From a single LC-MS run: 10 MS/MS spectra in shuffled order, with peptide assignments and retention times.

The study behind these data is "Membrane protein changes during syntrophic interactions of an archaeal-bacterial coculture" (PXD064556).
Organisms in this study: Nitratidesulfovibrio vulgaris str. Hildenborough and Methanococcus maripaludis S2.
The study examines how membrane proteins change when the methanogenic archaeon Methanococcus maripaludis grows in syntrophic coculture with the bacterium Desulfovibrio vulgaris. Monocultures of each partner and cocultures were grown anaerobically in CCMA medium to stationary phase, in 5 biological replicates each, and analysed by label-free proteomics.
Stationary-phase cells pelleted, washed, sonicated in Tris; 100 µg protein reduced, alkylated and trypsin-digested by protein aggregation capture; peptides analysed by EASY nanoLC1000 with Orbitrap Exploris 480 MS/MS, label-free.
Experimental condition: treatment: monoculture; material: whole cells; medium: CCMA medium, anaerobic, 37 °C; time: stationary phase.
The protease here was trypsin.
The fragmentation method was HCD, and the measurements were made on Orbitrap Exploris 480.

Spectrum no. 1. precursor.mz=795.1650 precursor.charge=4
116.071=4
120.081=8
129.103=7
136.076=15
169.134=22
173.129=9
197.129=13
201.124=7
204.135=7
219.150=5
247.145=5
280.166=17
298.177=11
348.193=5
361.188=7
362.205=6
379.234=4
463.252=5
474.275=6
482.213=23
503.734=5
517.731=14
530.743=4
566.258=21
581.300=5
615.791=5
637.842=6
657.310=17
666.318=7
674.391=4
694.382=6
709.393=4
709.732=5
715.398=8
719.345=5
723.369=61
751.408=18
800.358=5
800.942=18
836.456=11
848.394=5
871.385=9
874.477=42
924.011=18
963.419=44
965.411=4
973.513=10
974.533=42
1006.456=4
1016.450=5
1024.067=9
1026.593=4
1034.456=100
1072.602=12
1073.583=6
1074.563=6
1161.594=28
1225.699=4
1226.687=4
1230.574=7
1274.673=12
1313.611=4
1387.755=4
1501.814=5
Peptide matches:
1. YGLRNDEDAPVTVFVNLISTHIPYTSAGK, 99%
Fragment annotation:
204.135 → y2 +GK
362.205 → y4 +SA
463.252 → y5 +T
723.369 → y7 +PY
836.456 → y8 +I
973.513 → y9 +H
1074.563 → y10 +T
1161.594 → y11 +S
581.300 → y11(2+)
1274.673 → y12 +I
637.842 → y12(2+)
1387.755 → y13 +L
694.382 → y13(2+)
1501.814 → y14 +N
751.408 → y14(2+)
800.942 → y15(2+) +V
874.477 → y16(2+) +F
924.011 → y17(2+) +V
974.533 → y18(2+) +T
1024.067 → y19(2+) +V
1072.602 → y20(2+) +P
715.398 → y20(3+)
719.345 → b6
848.394 → b7 +E
963.419 → b8 +D
482.213 → b8(2+)
1034.456 → b9 +A
517.731 → b9(2+)
566.258 → b10(2+) +P
1230.574 → b11 +V
615.791 → b11(2+)
666.318 → b12(2+) +T
129.103 → y1-H2O
1016.450 → b9-H2O
1313.611 → b12-H2O
657.310 → b12-H2O(2+)
1006.456 → a9
169.134 → internal-PV-CO
173.129 → internal-VT-CO
197.129 → internal-PV
201.124 → internal-VT
219.150 → internal-VF-CO
247.145 → internal-VF
280.166 → internal-PVT-H2O
298.177 → internal-PVT
348.193 → internal-TVF
361.188 → internal-FVN
474.275 → internal-FVNL
120.081 → immonium F
136.076 → immonium Y
Eluted at 49.5 min

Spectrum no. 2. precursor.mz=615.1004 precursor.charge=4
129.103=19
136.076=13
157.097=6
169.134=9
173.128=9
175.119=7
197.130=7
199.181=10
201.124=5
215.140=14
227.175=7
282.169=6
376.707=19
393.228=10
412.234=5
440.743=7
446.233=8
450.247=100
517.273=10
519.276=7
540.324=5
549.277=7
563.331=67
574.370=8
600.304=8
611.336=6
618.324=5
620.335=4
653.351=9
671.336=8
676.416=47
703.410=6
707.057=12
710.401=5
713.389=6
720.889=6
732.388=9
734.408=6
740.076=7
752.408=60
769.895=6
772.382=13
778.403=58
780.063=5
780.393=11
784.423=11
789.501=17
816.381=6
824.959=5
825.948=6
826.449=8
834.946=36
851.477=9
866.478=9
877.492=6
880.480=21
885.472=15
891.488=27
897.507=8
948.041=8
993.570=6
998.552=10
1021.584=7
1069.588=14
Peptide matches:
1. SPSTDKGVILAKENDILLIGFAR, 99%
Fragment annotation:
175.119 → y1 +R
393.228 → y3 +FA
450.247 → y4 +G
563.331 → y5 +I
282.169 → y5(2+)
676.416 → y6 +L
789.501 → y7 +L
772.382 → b8
885.472 → b9 +I
998.552 → b10 +L
1069.588 → b11 +A
720.889 → b14(2+) +KEN
778.403 → b15(2+) +D
519.276 → b15(3+)
834.946 → b16(2+) +I
891.488 → b17(2+) +L
769.895 → b15-NH3(2+)
825.948 → b16-H2O(2+)
157.097 → a2
199.181 → internal-IL-CO
227.175 → internal-IL
826.449 → b16-H2O(2+) M+1
Eluted at 35.4 min

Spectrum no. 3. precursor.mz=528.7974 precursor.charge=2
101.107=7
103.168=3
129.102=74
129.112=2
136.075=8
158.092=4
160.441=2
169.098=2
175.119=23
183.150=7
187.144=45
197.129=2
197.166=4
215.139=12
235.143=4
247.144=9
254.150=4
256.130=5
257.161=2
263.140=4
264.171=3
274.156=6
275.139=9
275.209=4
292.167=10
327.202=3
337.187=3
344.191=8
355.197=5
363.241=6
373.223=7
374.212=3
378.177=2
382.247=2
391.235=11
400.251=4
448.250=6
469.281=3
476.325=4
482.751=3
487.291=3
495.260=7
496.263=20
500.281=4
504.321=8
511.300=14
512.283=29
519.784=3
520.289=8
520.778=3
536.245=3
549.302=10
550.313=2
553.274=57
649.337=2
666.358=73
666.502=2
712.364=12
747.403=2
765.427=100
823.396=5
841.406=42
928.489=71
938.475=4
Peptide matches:
1. KYVIGTYGR, 99%
Fragment annotation:
175.119 → y1 +R
553.274 → y5
666.358 → y6 +I
765.427 → y7 +V
928.489 → y8 +Y
292.167 → b2 +KY
391.235 → b3 +V
504.321 → b4 +I
158.092 → y1-NH3
378.177 → y3-NH3
536.245 → y5-NH3
649.337 → y6-NH3
274.156 → b2-H2O
275.139 → b2-NH3
373.223 → b3-H2O
374.212 → b3-NH3
487.291 → b4-NH3
101.107 → a1
264.171 → a2
363.241 → a3
476.325 → a4
235.143 → internal-YV-CO
263.140 → internal-YV
136.075 → immonium Y
Looks chimeric with: TIEYTSVSR/2 at m/z 528.27, with b2 215.139, y4 448.250, y5 549.302, y6 712.364, y7 841.406
Eluted at 15.3 min

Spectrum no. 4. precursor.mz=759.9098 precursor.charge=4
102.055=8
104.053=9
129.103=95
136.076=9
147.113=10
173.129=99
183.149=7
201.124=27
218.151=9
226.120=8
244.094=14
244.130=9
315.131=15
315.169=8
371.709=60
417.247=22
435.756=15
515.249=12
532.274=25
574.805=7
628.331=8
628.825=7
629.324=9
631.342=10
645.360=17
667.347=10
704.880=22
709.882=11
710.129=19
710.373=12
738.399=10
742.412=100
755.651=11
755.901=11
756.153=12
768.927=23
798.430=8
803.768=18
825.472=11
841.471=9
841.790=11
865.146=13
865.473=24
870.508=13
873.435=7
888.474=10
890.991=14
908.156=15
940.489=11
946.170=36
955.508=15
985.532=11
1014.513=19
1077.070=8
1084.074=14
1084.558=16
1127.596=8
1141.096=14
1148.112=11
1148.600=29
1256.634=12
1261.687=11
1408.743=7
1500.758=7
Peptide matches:
1. SLNEAIKEEIEMIKFIYDKPIDAQAK, 99%
Fragment annotation:
147.113 → y1 +K
218.151 → y2 +A
417.247 → y4 +AQ
532.274 → y5 +D
645.360 → y6 +I
742.412 → y7 +P
371.709 → y7(2+)
870.508 → y8 +K
435.756 → y8(2+)
985.532 → y9 +D
1148.600 → y10 +Y
574.805 → y10(2+)
1261.687 → y11 +I
631.342 → y11(2+)
1408.743 → y12 +F
704.880 → y12(2+)
768.927 → y13(2+) +K
825.472 → y14(2+) +I
890.991 → y15(2+) +M
955.508 → y16(2+) +E
1141.096 → y19(2+) +EEI
803.768 → y20(3+) +K
841.471 → y21(3+) +I
865.146 → y22(3+) +A
908.156 → y23(3+) +E
946.170 → y24(3+) +N
709.882 → y24(4+)
201.124 → b2 +SL
315.169 → b3 +N
515.249 → b5 +EA
628.331 → b6 +I
1014.513 → b9 +KEE
1127.596 → b10 +I
1256.634 → b11 +E
628.825 → b11(2+)
1500.758 → b13 +MI
888.474 → b15(2+) +KF
1084.074 → b18(2+) +IYD
1148.112 → b19(2+) +K
940.489 → b24(3+)
129.103 → y1-H2O
173.129 → a2
755.651 → prec-NH3(4+)
244.094 → internal-NE
244.130 → internal-DK
315.131 → internal-NEA
102.055 → immonium E
104.053 → immonium M
136.076 → immonium Y
629.324 → b11(2+) M+1
710.129 → y24(4+) M+1
755.901 → prec-NH3(4+) M+1
756.153 → prec-NH3(4+) M+2
865.473 → y22(3+) M+1
Eluted at 45.3 min

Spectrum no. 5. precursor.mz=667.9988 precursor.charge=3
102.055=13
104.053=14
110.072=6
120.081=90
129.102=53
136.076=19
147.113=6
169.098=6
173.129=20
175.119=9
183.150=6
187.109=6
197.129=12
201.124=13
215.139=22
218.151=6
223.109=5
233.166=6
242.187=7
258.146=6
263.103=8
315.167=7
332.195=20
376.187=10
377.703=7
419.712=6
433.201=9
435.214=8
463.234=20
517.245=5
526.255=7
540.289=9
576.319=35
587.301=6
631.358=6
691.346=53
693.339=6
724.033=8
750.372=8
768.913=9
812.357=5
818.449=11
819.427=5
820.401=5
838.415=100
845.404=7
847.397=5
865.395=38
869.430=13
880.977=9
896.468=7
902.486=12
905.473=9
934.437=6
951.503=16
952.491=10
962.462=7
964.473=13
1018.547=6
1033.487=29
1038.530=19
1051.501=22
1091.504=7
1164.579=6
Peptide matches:
1. LKEESYDVSIFDLMNAK, 99%
Fragment annotation:
147.113 → y1 +K
218.151 → y2 +A
332.195 → y3 +N
463.234 → y4 +M
576.319 → y5 +L
691.346 → y6 +D
838.415 → y7 +F
419.712 → y7(2+)
951.503 → y8 +I
1038.530 → y9 +S
242.187 → b2 +LK
587.301 → b5 +EES
750.372 → b6 +Y
865.395 → b7 +D
433.201 → b7(2+)
964.473 → b8 +V
1051.501 → b9 +S
526.255 → b9(2+)
1164.579 → b10 +I
129.102 → y1-H2O
201.124 → y2-NH3
315.167 → y3-NH3
820.401 → y7-H2O
847.397 → b7-H2O
1033.487 → b9-H2O
517.245 → b9-H2O(2+)
169.098 → internal-VS-H2O
187.109 → internal-VS
258.146 → internal-KE
263.103 → internal-FD
376.187 → internal-IFD
102.055 → immonium E
104.053 → immonium M
120.081 → immonium F
136.076 → immonium Y
Eluted at 38.9 min

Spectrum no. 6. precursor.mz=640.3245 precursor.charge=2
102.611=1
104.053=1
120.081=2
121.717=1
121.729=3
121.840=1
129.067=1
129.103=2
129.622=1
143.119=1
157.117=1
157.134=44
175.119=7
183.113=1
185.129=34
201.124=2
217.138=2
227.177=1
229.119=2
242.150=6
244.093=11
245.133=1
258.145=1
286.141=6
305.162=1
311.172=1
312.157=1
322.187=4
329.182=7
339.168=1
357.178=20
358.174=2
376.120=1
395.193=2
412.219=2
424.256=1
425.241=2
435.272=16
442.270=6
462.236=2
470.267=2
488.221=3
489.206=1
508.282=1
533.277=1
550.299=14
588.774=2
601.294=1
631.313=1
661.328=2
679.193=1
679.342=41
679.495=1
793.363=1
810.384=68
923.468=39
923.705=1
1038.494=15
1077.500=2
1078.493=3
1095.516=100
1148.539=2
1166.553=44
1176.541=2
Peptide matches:
1. LAGDLMEDLFR, 99%
Fragment annotation:
175.119 → y1 +R
322.187 → y2 +F
435.272 → y3 +L
550.299 → y4 +D
679.342 → y5 +E
810.384 → y6 +M
923.468 → y7 +L
462.236 → y7(2+)
1038.494 → y8 +D
1095.516 → y9 +G
1166.553 → y10 +A
185.129 → b2 +LA
242.150 → b3 +G
357.178 → b4 +D
470.267 → b5 +L
305.162 → y2-NH3
533.277 → y4-NH3
661.328 → y5-H2O
793.363 → y6-NH3
1077.500 → y9-H2O
1078.493 → y9-NH3
1148.539 → y10-H2O
339.168 → b4-H2O
157.134 → a2
329.182 → a4
442.270 → a5
631.313 → prec-H2O(2+)
129.067 → internal-AG
201.124 → internal-DL-CO
217.138 → internal-LM-CO
229.119 → internal-DL
244.093 → internal-AGD
245.133 → internal-LM
286.141 → internal-GDL
376.120 → internal-MED
104.053 → immonium M
120.081 → immonium F
Eluted at 43.6 min

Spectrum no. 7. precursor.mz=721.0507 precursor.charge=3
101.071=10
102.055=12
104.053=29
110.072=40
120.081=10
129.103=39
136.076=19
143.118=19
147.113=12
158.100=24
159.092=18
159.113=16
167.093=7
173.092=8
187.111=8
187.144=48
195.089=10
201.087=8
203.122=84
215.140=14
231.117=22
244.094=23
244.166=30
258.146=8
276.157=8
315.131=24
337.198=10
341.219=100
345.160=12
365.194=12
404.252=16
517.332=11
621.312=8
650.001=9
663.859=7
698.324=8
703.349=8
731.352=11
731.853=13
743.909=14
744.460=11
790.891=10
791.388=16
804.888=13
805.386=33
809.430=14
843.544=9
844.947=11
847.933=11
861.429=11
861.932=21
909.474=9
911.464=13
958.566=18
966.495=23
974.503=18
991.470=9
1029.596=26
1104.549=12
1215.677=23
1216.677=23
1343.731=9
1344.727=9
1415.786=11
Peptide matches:
1. TLSFSHGFNIHYGFIVPPK, 99%
Fragment annotation:
147.113 → y1 +K
244.166 → y2 +P
341.219 → y3 +P
215.140 → b2 +TL
991.470 → b9
1104.549 → b10 +I
621.312 → b11(2+) +H
731.352 → b13(2+) +YG
804.888 → b14(2+) +F
861.429 → b15(2+) +I
129.103 → y1-H2O
187.144 → a2
365.194 → internal-NIH
110.072 → immonium H
120.081 → immonium F
136.076 → immonium Y
731.853 → b13(2+) M+1
861.932 → b15(2+) M+1
Looks chimeric with: MVNEAMAAQWADVNIIKEK/3 at m/z 721.04, with b2 231.117, y2 276.157, b3 345.160, y3 404.252, y4 517.332, y6 744.460, y8 958.566, y9 1029.596, y10 1215.677, y11 1343.731
Eluted at 33.3 min

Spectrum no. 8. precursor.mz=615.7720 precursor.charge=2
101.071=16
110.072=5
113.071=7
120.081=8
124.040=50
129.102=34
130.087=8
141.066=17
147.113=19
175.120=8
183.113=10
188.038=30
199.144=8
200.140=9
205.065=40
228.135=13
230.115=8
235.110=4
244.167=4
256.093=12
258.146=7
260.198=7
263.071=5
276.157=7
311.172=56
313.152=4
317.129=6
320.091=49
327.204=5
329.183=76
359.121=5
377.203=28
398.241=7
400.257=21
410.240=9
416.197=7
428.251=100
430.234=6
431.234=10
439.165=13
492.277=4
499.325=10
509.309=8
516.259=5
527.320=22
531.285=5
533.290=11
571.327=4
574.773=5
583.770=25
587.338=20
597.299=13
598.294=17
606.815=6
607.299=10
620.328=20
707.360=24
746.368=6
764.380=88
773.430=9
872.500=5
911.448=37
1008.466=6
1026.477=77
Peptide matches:
1. GM[Oxidation]DFGSSGVTEK, 99%
Fragment annotation:
147.113 → y1 +K
276.157 → y2 +E
377.203 → y3 +T
533.290 → y5 +GV
620.328 → y6 +S
707.360 → y7 +S
764.380 → y8 +G
911.448 → y9 +F
1026.477 → y10 +D
205.065 → b2 +GM[Oxidation]
320.091 → b3 +D
129.102 → y1-H2O
130.087 → y1-NH3
258.146 → y2-H2O
746.368 → y8-H2O
1008.466 → y10-H2O
141.066 → b2-CH4SO
256.093 → b3-CH4SO
583.770 → prec-CH4SO(2+)
120.081 → immonium F
Eluted at 13.1 min

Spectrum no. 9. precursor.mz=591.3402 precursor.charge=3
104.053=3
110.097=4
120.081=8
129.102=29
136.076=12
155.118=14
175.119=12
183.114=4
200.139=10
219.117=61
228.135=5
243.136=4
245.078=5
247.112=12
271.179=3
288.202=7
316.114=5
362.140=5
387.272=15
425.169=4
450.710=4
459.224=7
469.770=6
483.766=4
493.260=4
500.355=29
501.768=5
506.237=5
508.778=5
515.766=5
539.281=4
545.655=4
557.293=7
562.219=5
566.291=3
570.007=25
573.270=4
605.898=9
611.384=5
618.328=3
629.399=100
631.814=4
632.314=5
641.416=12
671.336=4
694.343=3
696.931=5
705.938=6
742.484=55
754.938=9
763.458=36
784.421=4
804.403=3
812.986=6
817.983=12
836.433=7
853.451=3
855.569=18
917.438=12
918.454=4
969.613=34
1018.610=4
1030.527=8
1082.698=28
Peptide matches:
1. M[Oxidation]VDEAKLNLIEIVLR, 99%
Fragment annotation:
175.119 → y1 +R
288.202 → y2 +L
387.272 → y3 +V
500.355 → y4 +I
629.399 → y5 +E
742.484 → y6 +I
855.569 → y7 +L
969.613 → y8 +N
1082.698 → y9 +L
605.898 → y10(2+) +K
641.416 → y11(2+) +A
705.938 → y12(2+) +E
763.458 → y13(2+) +D
812.986 → y14(2+) +V
247.112 → b2 +M[Oxidation]V
362.140 → b3 +D
562.219 → b5 +EA
917.438 → b8 +KLN
459.224 → b8(2+)
1030.527 → b9 +L
515.766 → b9(2+)
271.179 → y2-NH3
611.384 → y5-H2O
696.931 → y12-H2O(2+)
754.938 → y13-NH3(2+)
183.114 → b2-CH4SO
450.710 → b8-NH3(2+)
219.117 → a2
570.007 → prec-CH4SO(3+)
200.139 → internal-AK
228.135 → internal-LN
243.136 → internal-IE
245.078 → internal-DE
316.114 → internal-DEA
104.053 → immonium M
Eluted at 41.8 min

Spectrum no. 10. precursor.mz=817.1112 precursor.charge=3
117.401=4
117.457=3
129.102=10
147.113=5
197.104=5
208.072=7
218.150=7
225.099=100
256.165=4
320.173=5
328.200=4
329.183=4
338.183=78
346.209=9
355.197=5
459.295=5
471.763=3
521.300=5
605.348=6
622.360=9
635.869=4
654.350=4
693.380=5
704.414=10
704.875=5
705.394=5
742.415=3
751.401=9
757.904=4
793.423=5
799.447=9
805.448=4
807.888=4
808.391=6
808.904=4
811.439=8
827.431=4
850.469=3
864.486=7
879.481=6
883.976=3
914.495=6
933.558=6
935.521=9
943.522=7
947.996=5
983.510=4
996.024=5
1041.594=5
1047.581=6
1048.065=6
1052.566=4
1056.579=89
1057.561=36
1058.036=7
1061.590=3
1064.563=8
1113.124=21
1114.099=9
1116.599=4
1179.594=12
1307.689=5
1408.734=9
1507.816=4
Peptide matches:
1. SHIPEKHLVTKDEAIEYIQAK, 99%
Fragment annotation:
147.113 → y1 +K
218.150 → y2 +A
346.209 → y3 +Q
459.295 → y4 +I
622.360 → y5 +Y
751.401 → y6 +E
864.486 → y7 +I
935.521 → y8 +A
1064.563 → y9 +E
1179.594 → y10 +D
1307.689 → y11 +K
654.350 → y11(2+)
1408.734 → y12 +T
704.875 → y12(2+)
1507.816 → y13 +V
879.481 → y15(2+) +HL
943.522 → y16(2+) +K
1056.579 → y18(2+) +PE
1113.124 → y19(2+) +I
742.415 → y19(3+)
225.099 → b2 +SH
338.183 → b3 +I
471.763 → b8(2+)
1041.594 → b9 +V
521.300 → b9(2+)
635.869 → b11(2+) +TK
693.380 → b12(2+) +D
757.904 → b13(2+) +E
793.423 → b14(2+) +A
914.495 → b16(2+) +IE
996.024 → b17(2+) +Y
1052.566 → b18(2+) +I
1116.599 → b19(2+) +Q
129.102 → y1-H2O
328.200 → y3-H2O
329.183 → y3-NH3
1047.581 → y18-H2O(2+)
1048.065 → y18-NH3(2+)
320.173 → b3-H2O
197.104 → a2
811.439 → prec-NH3(3+)
355.197 → internal-PEK
704.414 → internal-PEKHLV
Eluted at 19.9 min